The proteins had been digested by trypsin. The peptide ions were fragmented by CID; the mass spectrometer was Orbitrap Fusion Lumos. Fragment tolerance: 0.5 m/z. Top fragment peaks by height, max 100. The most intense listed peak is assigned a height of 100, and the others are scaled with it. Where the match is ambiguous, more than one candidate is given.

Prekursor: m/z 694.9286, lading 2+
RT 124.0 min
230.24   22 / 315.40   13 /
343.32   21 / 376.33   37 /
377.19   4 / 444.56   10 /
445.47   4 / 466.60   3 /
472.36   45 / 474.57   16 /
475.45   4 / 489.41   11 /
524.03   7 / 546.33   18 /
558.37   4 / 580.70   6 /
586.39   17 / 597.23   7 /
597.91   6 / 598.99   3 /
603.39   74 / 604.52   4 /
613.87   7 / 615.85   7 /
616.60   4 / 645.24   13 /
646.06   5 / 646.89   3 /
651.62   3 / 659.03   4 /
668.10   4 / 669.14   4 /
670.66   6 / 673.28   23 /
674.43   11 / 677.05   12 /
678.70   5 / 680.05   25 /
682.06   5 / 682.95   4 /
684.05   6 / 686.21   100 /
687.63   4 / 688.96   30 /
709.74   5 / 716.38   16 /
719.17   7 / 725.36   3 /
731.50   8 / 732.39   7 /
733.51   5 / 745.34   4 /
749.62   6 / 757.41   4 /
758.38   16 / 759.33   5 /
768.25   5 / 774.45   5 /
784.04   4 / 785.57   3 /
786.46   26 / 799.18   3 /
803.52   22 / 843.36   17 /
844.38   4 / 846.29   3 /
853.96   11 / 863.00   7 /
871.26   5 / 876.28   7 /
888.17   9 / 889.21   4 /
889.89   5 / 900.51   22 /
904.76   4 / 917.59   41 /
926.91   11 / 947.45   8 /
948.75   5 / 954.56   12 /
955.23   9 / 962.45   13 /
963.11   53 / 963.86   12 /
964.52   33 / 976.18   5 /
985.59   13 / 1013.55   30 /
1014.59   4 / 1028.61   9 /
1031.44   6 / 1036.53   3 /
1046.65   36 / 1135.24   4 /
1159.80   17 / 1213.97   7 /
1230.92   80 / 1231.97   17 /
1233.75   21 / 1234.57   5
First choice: [+229.1629]-LENSLGGIK[+229.1629] [99%]
PTMs: a TMT 6/10/11-plex tag on the N-terminus and a TMT 6/10/11-plex tag on K9 | Chemical formula: C56[13C]8H111N13[15N]2O18 | Calculated mass: 1387.8441 Da | Matched intensity: 47% | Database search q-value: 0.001 | Order not shown by the fragments: none
What each peak is: [(315.40, "a1"), (343.32, "b1"), (376.33, "y1"), (377.19, "y1 13C"), (472.36, "b2"), (489.41, "y2"), (546.33, "y3"), (558.37, "a3"), (586.39, "b3"), (603.39, "y4"), (604.52, "y4 13C"), (673.28, "b4"), (674.43, "b4 13C"), (686.21, "precursor-H2O²⁺"), (716.38, "y5"), (785.57, "y6-H2O"), (786.46, "b5"), (803.52, "y6"), (843.36, "b6"), (844.38, "b6 13C"), (900.51, "b7"), (917.59, "y7"), (985.59, "a8"), (1013.55, "b8"), (1014.59, "b8 13C"), (1028.61, "y8-H2O"), (1046.65, "y8")]